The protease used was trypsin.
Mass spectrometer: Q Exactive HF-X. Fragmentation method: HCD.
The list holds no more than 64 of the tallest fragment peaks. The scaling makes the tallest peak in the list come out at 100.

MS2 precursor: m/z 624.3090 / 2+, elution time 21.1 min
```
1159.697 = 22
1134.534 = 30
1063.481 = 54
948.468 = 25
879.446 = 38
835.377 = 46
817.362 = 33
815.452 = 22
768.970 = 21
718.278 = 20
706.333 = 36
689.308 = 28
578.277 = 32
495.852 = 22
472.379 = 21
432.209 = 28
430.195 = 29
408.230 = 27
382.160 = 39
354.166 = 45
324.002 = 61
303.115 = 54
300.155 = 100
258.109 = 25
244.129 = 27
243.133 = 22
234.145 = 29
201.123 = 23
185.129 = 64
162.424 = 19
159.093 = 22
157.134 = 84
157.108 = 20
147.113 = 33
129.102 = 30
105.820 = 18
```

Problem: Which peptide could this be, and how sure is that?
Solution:
1) LADLEQEQSSK 0.99

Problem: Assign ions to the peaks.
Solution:
147.113	y1
234.145	y2
578.277	y5
706.333	y6
835.377	y7
948.468	y8
1063.481	y9
1134.534	y10
185.129	b2
300.155	b3
129.102	y1-H2O
432.209	y4-NH3
689.308	y6-NH3
817.362	y7-H2O
157.134	a2
243.133	int LE
258.109	int EQ

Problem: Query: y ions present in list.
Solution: y1, y2, y5, y6, y7, y8, y9 and y10.

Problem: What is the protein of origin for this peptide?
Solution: Specifically androgen-regulated gene protein (SARG, Q9BW04), residues 547 to 557.